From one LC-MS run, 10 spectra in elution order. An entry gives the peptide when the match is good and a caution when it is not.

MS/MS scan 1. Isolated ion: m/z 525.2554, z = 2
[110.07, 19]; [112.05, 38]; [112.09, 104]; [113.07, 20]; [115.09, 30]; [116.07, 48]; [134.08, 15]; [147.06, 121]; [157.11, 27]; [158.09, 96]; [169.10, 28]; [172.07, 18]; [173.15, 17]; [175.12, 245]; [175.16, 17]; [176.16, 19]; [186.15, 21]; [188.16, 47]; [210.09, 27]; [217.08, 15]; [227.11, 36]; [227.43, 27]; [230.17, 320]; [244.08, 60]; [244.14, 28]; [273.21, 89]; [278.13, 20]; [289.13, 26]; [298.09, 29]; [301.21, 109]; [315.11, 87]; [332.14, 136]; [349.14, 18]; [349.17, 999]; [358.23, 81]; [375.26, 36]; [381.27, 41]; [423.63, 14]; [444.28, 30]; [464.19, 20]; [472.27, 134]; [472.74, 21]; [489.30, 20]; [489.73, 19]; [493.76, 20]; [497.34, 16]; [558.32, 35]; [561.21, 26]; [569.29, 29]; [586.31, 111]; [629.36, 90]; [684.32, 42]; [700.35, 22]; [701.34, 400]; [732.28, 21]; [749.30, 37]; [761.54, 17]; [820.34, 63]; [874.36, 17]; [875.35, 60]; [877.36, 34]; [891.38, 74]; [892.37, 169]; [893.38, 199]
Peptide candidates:
1. [+229.1629]-AGNNDC[+71.0371]R (confidence 0.90)
Identified fragments: y1 (175.12), y2 (349.17), y3 (464.19), y6 (749.30), b1 (301.21), b2 (358.23), b3 (472.27), b4 (586.31), b5 (701.34), y1-H2O (157.11), y1-NH3 (158.09), y2-NH3 (332.14), y4-NH3 (561.21), y6-NH3 (732.28), b4-NH3 (569.29), b5-NH3 (684.32), a1 (273.21), a3 (444.28), a4 (558.32), int GN (172.07), imm. R-NH3 (112.09), tag ion (230.17)

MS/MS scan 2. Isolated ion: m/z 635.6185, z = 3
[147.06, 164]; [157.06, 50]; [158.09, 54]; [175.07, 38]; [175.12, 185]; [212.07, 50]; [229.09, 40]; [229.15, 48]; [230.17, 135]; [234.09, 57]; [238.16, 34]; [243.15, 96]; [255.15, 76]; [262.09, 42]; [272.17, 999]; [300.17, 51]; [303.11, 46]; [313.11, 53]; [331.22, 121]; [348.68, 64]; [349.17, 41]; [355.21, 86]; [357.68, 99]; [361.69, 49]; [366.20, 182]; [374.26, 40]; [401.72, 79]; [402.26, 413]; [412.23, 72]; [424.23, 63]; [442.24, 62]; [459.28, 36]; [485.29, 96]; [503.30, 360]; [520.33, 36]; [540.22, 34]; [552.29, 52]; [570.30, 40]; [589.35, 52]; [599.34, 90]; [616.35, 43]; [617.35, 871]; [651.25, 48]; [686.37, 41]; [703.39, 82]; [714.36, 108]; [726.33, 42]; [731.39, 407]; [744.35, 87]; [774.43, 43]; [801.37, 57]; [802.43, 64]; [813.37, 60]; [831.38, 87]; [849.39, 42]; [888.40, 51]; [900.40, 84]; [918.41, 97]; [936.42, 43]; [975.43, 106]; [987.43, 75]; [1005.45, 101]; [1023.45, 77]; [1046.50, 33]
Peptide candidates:
1. [+229.1629]-TATNNASSSC[+71.0371]QST[+79.9663]PR (confidence 0.85)
2. [+229.1629]-TATNNASSSC[+71.0371]QS[+79.9663]TPR (confidence 0.05)
Identified fragments (best match): y1 (175.12), y2 (272.17), y4 (540.22), b1 (331.22), b2 (402.26), b3 (503.30), b4 (617.35), b5 (731.39), b6 (802.43), y1-NH3 (158.09), y2-NH3 (255.15), y3-H3PO4 (355.21), y4-H3PO4 (442.24), y5-H3PO4 (570.30), y5-NH3 (651.25), y6-H3PO4 (744.35), y7-H3PO4 (831.38), y8-H3PO4 (918.41), y9-H3PO4 (1005.45), b3-H2O (485.29), b4-H2O (599.34), b5-NH3 (714.36), b9-NH3 (1046.50), a2 (374.26), a4 (589.35), a5 (703.39), a6 (774.43), int SS-H2O (157.06), int SS (175.07), int NN (229.09), int SC[+71.0371]-CO (234.09), int SC[+71.0371] (262.09), int C[+71.0371]Q (303.11), tag ion (230.17)

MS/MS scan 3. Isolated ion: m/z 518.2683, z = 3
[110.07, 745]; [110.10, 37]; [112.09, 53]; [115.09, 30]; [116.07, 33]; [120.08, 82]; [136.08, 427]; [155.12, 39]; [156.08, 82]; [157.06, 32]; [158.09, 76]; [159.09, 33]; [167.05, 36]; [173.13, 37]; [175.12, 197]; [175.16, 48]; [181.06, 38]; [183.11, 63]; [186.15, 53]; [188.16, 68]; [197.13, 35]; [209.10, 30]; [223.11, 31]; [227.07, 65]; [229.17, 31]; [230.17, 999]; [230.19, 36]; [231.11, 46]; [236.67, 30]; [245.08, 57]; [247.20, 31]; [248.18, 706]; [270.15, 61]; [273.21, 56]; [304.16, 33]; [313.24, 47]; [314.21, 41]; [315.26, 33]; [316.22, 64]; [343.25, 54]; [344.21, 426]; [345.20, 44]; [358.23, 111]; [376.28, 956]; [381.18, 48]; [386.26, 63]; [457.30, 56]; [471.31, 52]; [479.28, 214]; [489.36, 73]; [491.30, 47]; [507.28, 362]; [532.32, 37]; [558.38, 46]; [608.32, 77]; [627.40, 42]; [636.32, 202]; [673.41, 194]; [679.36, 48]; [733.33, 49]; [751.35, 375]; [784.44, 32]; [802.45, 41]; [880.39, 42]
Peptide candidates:
1. (tmt)-NYEDEDS(-h2o)LK(tmt) (confidence 0.80)
2. (tmt)-NYEDED(-h2o)SLK(tmt) (confidence 0.10)
Identified fragments (best match): y1 (376.28), y2 (489.36), y3 (558.38), y4 (673.41), y5 (802.45), b1 (344.21), b2 (507.28), b3 (636.32), b4 (751.35), b5 (880.39), y2-NH3^2+ (236.67), y5-H2O (784.44), b4-H2O (733.33), a1 (316.22), a2 (479.28), a3 (608.32), int S(-h2o)L-CO (155.12), int S(-h2o)L (183.11), int ED-H2O (227.07), int ED (245.08), imm. Y (136.08), tag ion (230.17)

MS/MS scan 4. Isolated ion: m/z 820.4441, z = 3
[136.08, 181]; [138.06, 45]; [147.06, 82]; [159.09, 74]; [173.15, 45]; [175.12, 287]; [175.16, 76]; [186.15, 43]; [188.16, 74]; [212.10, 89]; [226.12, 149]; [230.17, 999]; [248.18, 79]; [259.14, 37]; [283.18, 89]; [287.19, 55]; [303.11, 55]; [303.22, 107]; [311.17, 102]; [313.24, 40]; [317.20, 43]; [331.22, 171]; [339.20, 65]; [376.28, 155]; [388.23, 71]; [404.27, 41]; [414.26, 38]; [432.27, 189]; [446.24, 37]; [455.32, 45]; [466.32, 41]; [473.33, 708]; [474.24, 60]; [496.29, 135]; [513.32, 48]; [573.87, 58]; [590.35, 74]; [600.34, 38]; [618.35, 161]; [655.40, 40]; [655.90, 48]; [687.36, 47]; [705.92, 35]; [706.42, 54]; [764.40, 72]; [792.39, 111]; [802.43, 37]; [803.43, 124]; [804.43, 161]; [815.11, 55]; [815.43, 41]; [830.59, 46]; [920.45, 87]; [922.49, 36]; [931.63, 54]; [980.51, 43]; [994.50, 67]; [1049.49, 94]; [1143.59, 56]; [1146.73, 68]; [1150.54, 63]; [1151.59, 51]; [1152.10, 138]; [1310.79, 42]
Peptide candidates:
1. [+229.1629]-TTWC[+71.0371]QETYSQTK[+229.1629]PK[+229.1629] (confidence 0.90)
Identified fragments: y1 (376.28), y2 (473.33), y3 (830.59), y4 (931.63), y4^2+ (466.32), y6 (1146.73), y6^2+ (573.87), y7^2+ (655.40), y8^2+ (705.92), b1 (331.22), b2 (432.27), b3 (618.35), b4 (792.39), b5 (920.45), b6 (1049.49), b7 (1150.54), y2-H2O (455.32), b2-H2O (414.26), b3-H2O (600.34), a1 (303.22), a2 (404.27), a3 (590.35), a4 (764.40), int C[+71.0371]Q (303.11), imm. Y (136.08), imm. W (159.09), tag ion (230.17), y7^2+ isotope (655.90), y8^2+ isotope (706.42)

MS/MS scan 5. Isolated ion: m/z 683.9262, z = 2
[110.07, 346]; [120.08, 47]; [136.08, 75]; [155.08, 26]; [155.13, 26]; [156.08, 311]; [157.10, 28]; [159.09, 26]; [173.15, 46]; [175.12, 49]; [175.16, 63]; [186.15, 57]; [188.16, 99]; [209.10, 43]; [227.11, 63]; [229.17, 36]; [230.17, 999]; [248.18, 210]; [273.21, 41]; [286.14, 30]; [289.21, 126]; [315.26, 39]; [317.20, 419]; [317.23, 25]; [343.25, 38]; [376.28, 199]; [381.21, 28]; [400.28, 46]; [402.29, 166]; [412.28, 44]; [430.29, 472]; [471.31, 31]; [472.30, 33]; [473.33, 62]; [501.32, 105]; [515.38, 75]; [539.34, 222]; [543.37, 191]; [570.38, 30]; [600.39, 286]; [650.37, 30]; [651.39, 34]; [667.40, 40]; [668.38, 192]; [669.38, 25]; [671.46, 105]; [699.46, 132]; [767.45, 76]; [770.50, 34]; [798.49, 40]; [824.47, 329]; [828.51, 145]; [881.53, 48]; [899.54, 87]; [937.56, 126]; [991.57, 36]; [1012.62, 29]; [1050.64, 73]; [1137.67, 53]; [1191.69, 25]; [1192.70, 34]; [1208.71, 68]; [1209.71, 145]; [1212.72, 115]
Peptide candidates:
1. (tmt)-SLIGVEYK(tmt) (confidence 0.90)
Identified fragments: y1 (376.28), y2 (539.34), y3 (668.38), y4 (767.45), y5 (824.47), y6 (937.56), y7 (1050.64), b1 (317.20), b2 (430.29), b3 (543.37), b4 (600.39), b5 (699.46), b6 (828.51), b7 (991.57), y3-H2O (650.37), b2-H2O (412.28), a1 (289.21), a2 (402.29), a3 (515.38), a5 (671.46), int GV (157.10), int GVE (286.14), imm. Y (136.08), tag ion (230.17)

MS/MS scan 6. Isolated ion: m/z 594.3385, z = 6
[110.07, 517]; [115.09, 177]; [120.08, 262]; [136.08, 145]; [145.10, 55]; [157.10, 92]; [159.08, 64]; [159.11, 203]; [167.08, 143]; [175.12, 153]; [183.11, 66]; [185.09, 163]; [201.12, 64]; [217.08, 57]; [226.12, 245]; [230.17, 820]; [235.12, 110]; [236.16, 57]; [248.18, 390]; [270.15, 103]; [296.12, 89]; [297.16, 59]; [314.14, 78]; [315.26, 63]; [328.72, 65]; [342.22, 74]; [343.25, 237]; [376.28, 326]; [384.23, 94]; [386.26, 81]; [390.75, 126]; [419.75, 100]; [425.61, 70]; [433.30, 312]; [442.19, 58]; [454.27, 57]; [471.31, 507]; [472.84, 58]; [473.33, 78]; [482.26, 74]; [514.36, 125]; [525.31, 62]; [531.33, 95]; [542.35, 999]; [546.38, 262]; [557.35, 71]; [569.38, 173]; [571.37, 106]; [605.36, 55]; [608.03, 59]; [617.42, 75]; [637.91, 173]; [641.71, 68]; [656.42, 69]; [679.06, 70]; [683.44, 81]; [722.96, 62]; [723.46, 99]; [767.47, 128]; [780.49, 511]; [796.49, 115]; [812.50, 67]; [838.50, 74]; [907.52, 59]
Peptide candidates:
1. (tmt)-LQAPQASVTAPSEQTTEFGIHK(tmt)PHLGK(tmt) as its M+1 isotope (confidence 0.98)
Identified fragments: y1 (376.28), y2 (433.30), y3 (546.38), y4 (683.44), y4^2+ (342.22), y5 (780.49), y5^2+ (390.75), y6^2+ (569.38), y7^2+ (637.91), y7^3+ (425.61), y9^2+ (722.96), y10^2+ (796.49), y10^3+ (531.33), y12^3+ (608.03), y13^3+ (641.71), b1 (343.25), b2 (471.31), b3 (542.35), b5 (767.47), b6 (838.50), b7-H2O (907.52), a1 (315.26), a3 (514.36), int PS-CO (157.10), int AS (159.08), int PS-H2O (167.08), int VT-H2O (183.11), int PS (185.09), int VT (201.12), int SE (217.08), int PQ (226.12), int PH (235.12), int TAP (270.15), int PSE-H2O (296.12), int QAP (297.16), int PSE (314.14), int PSEQ (442.19), imm. H (110.07), imm. F (120.08), tag ion (230.17), y9^2+ isotope (723.46)

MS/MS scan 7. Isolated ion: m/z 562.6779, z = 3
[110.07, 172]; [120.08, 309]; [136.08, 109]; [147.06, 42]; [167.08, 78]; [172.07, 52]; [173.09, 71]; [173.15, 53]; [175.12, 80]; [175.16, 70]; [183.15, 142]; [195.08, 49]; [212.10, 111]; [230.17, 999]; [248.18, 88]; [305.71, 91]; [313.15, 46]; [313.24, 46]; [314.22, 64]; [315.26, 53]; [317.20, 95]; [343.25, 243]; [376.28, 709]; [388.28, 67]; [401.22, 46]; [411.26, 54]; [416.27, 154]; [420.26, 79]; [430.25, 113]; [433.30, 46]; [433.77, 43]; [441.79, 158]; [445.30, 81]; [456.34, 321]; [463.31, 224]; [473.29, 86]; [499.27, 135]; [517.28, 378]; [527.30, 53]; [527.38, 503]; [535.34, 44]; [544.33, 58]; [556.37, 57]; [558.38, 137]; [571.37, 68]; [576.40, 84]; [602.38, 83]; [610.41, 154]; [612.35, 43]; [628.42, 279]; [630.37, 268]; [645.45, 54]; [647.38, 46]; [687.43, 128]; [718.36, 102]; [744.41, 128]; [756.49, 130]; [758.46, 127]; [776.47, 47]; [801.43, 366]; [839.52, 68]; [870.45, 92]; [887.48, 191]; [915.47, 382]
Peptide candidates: unidentified

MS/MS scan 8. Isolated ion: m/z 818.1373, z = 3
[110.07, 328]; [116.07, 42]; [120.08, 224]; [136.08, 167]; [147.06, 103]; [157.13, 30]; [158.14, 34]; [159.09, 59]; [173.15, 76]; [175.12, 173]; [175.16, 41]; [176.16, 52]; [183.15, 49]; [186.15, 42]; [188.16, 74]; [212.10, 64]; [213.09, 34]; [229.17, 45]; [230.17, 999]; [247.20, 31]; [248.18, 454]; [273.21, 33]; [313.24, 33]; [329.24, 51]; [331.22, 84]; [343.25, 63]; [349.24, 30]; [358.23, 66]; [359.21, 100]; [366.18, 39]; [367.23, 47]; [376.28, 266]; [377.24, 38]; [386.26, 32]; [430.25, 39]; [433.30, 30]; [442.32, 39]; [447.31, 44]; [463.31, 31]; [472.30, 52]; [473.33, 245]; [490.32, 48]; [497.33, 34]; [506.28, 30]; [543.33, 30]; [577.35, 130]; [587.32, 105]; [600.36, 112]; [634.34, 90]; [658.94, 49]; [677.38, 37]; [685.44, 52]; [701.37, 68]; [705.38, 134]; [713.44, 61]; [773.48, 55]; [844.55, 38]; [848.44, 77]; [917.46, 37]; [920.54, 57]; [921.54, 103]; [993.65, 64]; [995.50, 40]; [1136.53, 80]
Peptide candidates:
1. [+229.1629]-ELDNFC[+71.0371]NPIIYK[+229.1629]PK[+229.1629] (confidence 0.90)
Identified fragments: y1 (376.28), y2 (473.33), y4 (993.65), y4^2+ (497.33), y7^2+ (658.94), b1 (359.21), b2 (472.30), b3 (587.32), b4 (701.37), b5 (848.44), b7 (1136.53), a1 (331.22), int PIIYK[+229.1629] (844.55), imm. F (120.08), imm. Y (136.08), tag ion (230.17)

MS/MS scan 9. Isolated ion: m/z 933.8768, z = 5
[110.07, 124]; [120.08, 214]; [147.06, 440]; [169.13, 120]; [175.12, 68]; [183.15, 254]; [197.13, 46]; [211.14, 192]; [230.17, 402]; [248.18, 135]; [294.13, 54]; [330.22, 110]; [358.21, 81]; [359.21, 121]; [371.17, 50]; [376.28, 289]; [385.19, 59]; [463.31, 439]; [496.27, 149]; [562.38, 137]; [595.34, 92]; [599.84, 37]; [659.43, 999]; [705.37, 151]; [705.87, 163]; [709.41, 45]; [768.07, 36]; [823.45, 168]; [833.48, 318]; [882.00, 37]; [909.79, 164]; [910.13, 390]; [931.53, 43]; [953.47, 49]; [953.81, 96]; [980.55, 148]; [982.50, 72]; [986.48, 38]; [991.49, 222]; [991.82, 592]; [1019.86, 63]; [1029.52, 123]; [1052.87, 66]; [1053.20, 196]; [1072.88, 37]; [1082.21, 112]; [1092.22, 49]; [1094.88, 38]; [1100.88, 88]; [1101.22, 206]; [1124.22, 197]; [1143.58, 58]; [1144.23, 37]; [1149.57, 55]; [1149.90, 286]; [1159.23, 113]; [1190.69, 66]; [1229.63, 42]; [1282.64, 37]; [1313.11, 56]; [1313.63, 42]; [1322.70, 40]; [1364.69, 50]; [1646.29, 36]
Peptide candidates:
1. [+229.1629]-EHVIDAFRPDVTSSSFQRPVNDMNIASGC[+71.0371]PLFC[+71.0371]PVSK[+229.1629] as its M+1 isotope (confidence 0.70)
2. [+229.1629]-EHVIDAFRPDVTSSSFQRPVN[+0.9840]DMNIASGC[+71.0371]PLFC[+71.0371]PVSK[+229.1629] (confidence 0.15)
Identified fragments (best match): y1 (376.28), y2 (463.31), y3 (562.38), y4 (659.43), y4^2+ (330.22), y5 (833.48), y6 (980.55), y8 (1190.69), y28^3+ (1124.22), b1 (359.21), b2 (496.27), b3 (595.34), b5 (823.45), b10^2+ (705.37), b18^3+ (768.07), b22^3+ (909.79), b23^3+ (953.47), b24^3+ (991.49), b26^3+ (1052.87), b28^3+ (1100.88), int PV-CO (169.13), int PL-CO (183.15), int PV (197.13), int PL (211.14), int PLF (358.21), int C[+71.0371]PV (371.17), int C[+71.0371]PL (385.19), imm. H (110.07), imm. F (120.08), tag ion (230.17), b10^2+ isotope (705.87), b22^3+ isotope (910.13), b23^3+ isotope (953.81), b24^3+ isotope (991.82), b26^3+ isotope (1053.20), b28^3+ isotope (1101.22)

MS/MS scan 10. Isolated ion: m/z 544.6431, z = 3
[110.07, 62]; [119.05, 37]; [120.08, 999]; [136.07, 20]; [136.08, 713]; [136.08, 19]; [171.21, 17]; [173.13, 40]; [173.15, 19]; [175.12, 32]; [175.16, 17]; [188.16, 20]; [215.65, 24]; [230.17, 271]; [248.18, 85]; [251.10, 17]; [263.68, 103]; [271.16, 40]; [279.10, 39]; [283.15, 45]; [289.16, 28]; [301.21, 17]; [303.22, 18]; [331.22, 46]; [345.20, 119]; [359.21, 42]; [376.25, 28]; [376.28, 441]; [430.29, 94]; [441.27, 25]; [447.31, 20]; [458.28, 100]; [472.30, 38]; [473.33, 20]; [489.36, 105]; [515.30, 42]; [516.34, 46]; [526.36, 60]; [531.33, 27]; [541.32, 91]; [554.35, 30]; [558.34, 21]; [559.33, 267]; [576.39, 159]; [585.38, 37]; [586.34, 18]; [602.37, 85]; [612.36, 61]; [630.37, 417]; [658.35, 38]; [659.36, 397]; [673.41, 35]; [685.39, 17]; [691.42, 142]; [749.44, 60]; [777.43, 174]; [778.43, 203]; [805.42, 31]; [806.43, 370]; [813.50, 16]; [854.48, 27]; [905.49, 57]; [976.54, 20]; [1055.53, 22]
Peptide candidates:
1. (tmt)-DITAFYDSLK(tmt) as its M+1 isotope (confidence 0.99)
Identified fragments: y1 (376.28), y2 (489.36), y3 (576.39), y4 (691.42), y5 (854.48), b1 (345.20), b2 (458.28), b3 (559.33), b4 (630.37), b5 (777.43), b7 (1055.53), y4-H2O (673.41), b3-H2O (541.32), b4-H2O (612.36), a2 (430.29), a3 (531.33), a4 (602.37), a5 (749.44), int YD-CO (251.10), int YD (279.10), imm. F (120.08), imm. Y (136.08), tag ion (230.17), b5 isotope (778.43)

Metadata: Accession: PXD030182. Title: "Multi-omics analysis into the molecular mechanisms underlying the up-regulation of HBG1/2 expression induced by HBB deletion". The biological material was derived from Homo sapiens. Sample conditions: strain: HUDEP2; material: cells; mixed conditions: wild type and HBB knockout. The proteins had been digested by trypsin. The mass spectrometer used was LTQ Orbitrap, with HCD as the fragmentation method.